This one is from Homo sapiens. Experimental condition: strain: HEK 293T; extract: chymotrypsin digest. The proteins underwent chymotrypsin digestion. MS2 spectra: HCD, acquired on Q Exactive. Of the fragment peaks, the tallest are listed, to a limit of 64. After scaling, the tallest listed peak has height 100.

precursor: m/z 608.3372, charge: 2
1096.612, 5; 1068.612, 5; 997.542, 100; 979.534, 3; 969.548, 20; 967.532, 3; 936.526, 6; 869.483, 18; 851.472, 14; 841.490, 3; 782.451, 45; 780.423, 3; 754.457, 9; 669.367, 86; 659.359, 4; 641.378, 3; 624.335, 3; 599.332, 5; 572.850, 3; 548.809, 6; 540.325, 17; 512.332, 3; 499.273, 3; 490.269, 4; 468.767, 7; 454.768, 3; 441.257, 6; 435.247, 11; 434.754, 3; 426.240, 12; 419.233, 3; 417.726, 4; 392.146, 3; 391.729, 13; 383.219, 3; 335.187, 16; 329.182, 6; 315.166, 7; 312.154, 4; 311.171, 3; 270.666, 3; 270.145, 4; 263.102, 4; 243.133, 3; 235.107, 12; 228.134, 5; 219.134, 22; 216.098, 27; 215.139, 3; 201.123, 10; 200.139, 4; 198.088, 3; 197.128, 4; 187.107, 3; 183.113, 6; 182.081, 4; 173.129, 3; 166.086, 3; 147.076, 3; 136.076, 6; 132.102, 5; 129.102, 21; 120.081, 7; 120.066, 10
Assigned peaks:
| m/z | ion |
|---|---|
| 120.066 | y1 |
| 219.134 | y2 |
| 441.257 | b4 |
| 540.325 | b5 |
| 270.666 | b5(2+) |
| 669.367 | b6 |
| 335.187 | b6(2+) |
| 782.451 | b7 |
| 391.729 | b7(2+) |
| 869.483 | b8 |
| 435.247 | b8(2+) |
| 997.542 | b9 |
| 499.273 | b9(2+) |
| 1096.612 | b10 |
| 548.809 | b10(2+) |
| 201.123 | y2-H2O |
| 329.182 | y3-H2O |
| 383.219 | b7-NH3(2+) |
| 851.472 | b8-H2O |
| 426.240 | b8-H2O(2+) |
| 979.534 | b9-H2O |
| 490.269 | b9-H2O(2+) |
| 512.332 | a5 |
| 754.457 | a7 |
| 841.490 | a8 |
| 969.548 | a9 |
| 1068.612 | a10 |
| 599.332 | prec-H2O(2+) |
| 198.088 | int(SQ-H2O) |
| 200.139 | int(QV-CO) |
| 215.139 | int(EI-CO) |
| 216.098 | int(SQ) |
| 228.134 | int(QV) |
| 243.133 | int(EI) |
| 315.166 | int(SQV) |
First choice: RIGNVEISQVT - 99%
Monoisotopic mass: 1214.6619 Da; Bond coverage: 7 of 10; Protein: Replication protein A 32 kDa subunit (RPA2, P15927); Termini: one end was not made by the enzyme; Stretches of unproven order: R1-N4